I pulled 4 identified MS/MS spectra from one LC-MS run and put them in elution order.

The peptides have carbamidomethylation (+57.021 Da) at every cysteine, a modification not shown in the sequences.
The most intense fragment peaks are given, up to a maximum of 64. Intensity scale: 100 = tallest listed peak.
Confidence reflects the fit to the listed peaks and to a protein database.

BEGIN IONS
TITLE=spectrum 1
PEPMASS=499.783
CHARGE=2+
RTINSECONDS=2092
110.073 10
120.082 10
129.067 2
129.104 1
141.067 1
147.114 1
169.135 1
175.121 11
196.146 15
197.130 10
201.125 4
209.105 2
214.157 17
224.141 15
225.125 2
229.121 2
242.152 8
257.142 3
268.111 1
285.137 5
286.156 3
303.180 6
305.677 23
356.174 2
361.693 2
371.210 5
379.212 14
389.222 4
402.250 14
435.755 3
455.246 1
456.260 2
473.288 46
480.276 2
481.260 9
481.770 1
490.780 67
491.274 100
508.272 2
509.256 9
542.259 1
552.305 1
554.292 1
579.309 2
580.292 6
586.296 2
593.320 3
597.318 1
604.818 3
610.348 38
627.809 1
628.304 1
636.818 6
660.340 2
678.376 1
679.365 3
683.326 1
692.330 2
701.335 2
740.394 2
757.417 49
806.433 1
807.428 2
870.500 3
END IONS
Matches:
1) QLFHAVQR: confident, 99%
PTMs: none | Species: Homo sapiens
Peaks accounted for:
110.073: imm. H
120.082: imm. F
175.121: y1+
209.105: HA internal
214.157: a2+
224.141: b2-H2O+
225.125: b2-NH3+
242.152: b2+
257.142: FH-CO internal
285.137: FH internal
286.156: y2-NH3+
303.180: y2+
305.677: y5++
356.174: FHA internal
371.210: b3-H2O+
379.212: y6++
389.222: b3+
402.250: y3+
435.755: y7++
455.246: FHAV internal
456.260: y4-NH3+
473.288: y4+
490.780: prec-H2O++
491.274: prec-NH3++
508.272: b4-H2O+
509.256: b4-NH3+
579.309: b5-H2O+
580.292: b5-NH3+
593.320: y5-NH3+
597.318: b5+
610.348: y5+
678.376: b6-H2O+
679.365: b6-NH3+
740.394: y6-NH3+
757.417: y6+
806.433: b7-H2O+
807.428: b7-NH3+
870.500: y7+

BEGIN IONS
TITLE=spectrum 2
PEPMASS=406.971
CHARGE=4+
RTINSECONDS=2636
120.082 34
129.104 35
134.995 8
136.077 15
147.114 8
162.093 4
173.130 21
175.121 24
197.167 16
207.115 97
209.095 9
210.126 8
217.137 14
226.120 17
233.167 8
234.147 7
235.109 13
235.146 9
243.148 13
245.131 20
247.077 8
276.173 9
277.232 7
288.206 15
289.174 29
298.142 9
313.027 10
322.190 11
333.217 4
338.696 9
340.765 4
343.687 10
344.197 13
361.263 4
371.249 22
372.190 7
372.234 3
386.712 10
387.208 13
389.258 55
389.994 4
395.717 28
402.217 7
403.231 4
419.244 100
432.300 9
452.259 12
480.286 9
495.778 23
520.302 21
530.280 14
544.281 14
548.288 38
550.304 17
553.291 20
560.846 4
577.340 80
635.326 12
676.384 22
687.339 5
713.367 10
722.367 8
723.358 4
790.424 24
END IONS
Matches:
1) KFIMDSLNKEPFR: confident, 99%
PTMs: none | Species: Homo sapiens
Peaks accounted for:
120.082: imm. F
175.121: y1+
210.126: y3++
217.137: PF-CO internal
243.148: NK internal
245.131: PF internal
247.077: MD internal
276.173: b2+
322.190: y2+
338.696: y5++
361.263: a3+
371.249: b3-H2O+
372.190: NKE internal
372.234: b3-NH3+
386.712: y6-H2O++
387.208: y6-NH3++
389.258: b3+
395.717: y6++
402.217: y3-NH3+
419.244: y3+
452.259: y7++
495.778: y8++
520.302: b4+
530.280: y4-H2O+
544.281: y9-H2O++
548.288: y4+
553.291: y9++
635.326: b5+
676.384: y5+
722.367: b6+
790.424: y6+

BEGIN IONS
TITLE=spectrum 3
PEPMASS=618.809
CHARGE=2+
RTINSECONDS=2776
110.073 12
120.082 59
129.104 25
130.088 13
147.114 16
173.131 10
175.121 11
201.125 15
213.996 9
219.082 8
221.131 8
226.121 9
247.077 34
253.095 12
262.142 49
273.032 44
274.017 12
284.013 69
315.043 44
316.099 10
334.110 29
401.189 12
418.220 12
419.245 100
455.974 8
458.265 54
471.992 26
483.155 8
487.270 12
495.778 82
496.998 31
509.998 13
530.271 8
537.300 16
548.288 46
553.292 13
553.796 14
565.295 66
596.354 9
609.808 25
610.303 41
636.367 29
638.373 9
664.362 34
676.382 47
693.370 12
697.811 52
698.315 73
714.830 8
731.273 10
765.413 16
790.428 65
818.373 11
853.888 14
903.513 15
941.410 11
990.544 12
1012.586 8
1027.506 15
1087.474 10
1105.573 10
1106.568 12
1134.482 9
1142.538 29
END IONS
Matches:
1) MDSLNKEPFR: confident, 99%
PTMs: none | Species: Homo sapiens
Peaks accounted for:
120.082: imm. F
175.121: y1+
219.082: a2+
247.077: b2+
316.099: b3-H2O+
334.110: b3+
419.245: y3+
495.778: y8++
548.288: y4+
553.292: y9++
553.796: y9++ M+1
609.808: prec-H2O++
610.303: prec-NH3++
676.382: y5+
790.428: y6+
818.373: b7+
903.513: y7+
990.544: y8+
1105.573: y9+
1106.568: y9+ M+1

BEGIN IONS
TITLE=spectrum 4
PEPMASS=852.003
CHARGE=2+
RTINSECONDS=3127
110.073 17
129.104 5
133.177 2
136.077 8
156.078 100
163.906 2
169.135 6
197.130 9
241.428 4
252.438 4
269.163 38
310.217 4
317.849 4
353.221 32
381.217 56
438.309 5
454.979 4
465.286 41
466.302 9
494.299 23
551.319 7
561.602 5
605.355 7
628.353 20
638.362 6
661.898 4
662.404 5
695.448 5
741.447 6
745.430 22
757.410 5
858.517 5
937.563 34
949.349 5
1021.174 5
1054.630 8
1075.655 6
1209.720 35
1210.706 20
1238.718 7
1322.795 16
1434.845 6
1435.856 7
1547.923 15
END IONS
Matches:
1) (pyro)-QGLVIGSKPVIYPVLH: confident, 99%
PTMs: cyclisation to pyroglutamate on the N-terminus | Species: Homo sapiens
Peaks accounted for:
110.073: imm. H
136.077: imm. Y
156.078: y1+
169.135: PV-CO internal
197.130: PV internal
269.163: y2+
310.217: PVI internal
353.221: a4+
381.217: b4+
438.309: KPVI internal
465.286: y4+
494.299: b5+
551.319: b6+
605.355: y11++
628.353: y5+
638.362: b7+
661.898: y12++
662.404: y12++ M+1
741.447: y6+
937.563: y8+
1075.655: b11+
1209.720: y11+
1238.718: b12+
1322.795: y12+
1434.845: b14+
1435.856: b14+ M+1
1547.923: b15+

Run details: The sample was sourced from Homo sapiens. Frag. method: HCD.